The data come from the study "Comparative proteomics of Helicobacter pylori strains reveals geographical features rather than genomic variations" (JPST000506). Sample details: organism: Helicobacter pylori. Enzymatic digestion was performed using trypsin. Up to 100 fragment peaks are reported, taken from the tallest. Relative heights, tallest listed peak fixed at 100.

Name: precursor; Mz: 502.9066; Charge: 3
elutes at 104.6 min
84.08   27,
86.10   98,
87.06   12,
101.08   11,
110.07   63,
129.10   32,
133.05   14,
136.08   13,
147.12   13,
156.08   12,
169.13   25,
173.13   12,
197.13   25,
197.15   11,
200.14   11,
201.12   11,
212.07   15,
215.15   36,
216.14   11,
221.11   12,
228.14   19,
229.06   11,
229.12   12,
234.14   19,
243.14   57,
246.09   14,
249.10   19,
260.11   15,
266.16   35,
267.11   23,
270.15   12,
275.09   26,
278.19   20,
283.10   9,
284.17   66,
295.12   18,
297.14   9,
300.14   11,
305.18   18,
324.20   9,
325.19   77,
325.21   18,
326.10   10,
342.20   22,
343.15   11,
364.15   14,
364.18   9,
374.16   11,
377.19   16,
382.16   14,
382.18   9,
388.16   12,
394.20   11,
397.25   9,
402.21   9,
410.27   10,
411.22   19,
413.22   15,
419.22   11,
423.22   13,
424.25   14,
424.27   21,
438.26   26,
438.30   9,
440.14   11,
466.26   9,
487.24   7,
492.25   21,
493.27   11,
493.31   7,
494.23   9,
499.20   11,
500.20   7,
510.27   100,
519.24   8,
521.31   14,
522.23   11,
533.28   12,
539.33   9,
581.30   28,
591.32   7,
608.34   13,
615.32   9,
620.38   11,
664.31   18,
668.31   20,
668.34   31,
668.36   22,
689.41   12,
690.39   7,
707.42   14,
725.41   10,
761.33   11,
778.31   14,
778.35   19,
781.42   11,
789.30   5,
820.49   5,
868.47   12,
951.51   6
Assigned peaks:
234.14  y2 +SK
305.18  y3 +A
419.22  y4 +N
664.31  y6 +MN
778.35  y7 +N
342.20  b3 +LEV
129.10  y1-H2O
402.21  y4-NH3
761.33  y7-NH3
494.23  y9-H2O^2
87.06  imm N
Best hit: LEVC(cam)NINMNNASK, strong
PTMs: carbamidomethylation on C4
Molecular formula: C60H103N19O22S2
Calculated monoisotopic mass: 1505.6966 Da
Precursor mass error: +0.9 ppm
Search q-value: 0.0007
Neutral mass: 1505.698 Da